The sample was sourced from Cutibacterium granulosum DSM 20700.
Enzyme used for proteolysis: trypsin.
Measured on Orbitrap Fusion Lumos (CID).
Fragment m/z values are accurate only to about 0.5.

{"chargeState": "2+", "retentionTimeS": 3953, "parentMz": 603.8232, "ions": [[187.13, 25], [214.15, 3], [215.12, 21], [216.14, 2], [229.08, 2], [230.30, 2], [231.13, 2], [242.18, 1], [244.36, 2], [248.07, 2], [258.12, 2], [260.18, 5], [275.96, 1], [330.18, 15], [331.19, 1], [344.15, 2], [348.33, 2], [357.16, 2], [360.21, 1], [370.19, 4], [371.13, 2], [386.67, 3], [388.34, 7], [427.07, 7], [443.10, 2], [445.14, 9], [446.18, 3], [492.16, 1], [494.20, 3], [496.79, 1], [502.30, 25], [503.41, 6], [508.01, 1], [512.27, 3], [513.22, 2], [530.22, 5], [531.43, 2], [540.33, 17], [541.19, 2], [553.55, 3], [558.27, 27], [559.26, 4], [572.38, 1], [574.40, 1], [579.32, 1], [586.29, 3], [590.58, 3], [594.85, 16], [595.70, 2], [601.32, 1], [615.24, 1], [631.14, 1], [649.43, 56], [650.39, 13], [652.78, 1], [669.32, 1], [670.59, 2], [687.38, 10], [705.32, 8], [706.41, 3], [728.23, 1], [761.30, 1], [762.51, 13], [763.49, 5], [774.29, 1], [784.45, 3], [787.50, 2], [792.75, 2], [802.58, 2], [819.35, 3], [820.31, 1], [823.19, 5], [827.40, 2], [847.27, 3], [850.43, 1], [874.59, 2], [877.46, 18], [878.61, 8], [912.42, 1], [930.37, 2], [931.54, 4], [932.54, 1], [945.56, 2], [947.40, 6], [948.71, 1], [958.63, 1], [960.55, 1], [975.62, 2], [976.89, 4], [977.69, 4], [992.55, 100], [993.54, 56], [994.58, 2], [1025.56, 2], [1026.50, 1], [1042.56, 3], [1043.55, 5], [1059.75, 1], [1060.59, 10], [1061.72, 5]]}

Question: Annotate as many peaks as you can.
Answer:
260.18: y2 +LK
388.34: y3 +Q
502.30: y4 +N
649.43: y5 +F
762.51: y6 +L
877.46: y7 +D
992.55: y8 +D
215.12: b2 +TL
330.18: b3 +D
445.14: b4 +D
558.27: b5 +L
705.32: b6 +F
819.35: b7 +N
947.40: b8 +Q
1060.59: b9 +L
370.19: y3-H2O
540.33: b5-H2O
687.38: b6-H2O
1042.56: b9-H2O
1043.55: b9-NH3
187.13: a2
594.85: precursor-H2O^2+
371.13: y3-H2O M+1
446.18: b4 M+1
503.41: y4 M+1
541.19: b5-H2O M+1
559.26: b5 M+1
650.39: y5 M+1
706.41: b6 M+1
763.49: y6 M+1
820.31: b7 M+1
878.61: y7 M+1
993.54: y8 M+1
1061.72: b9 M+1

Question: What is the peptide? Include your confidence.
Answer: TLDDLFNQLK (prob. 99%)

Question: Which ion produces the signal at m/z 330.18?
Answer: The peak at m/z 330.18 is assigned to b3, which represents the first 3 residues (TLD), charge 1+.

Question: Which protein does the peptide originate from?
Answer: Translation initiation factor IF-2 (infB, U1F7V0), residues 782 to 791; it is shared, with other genes numbering 1.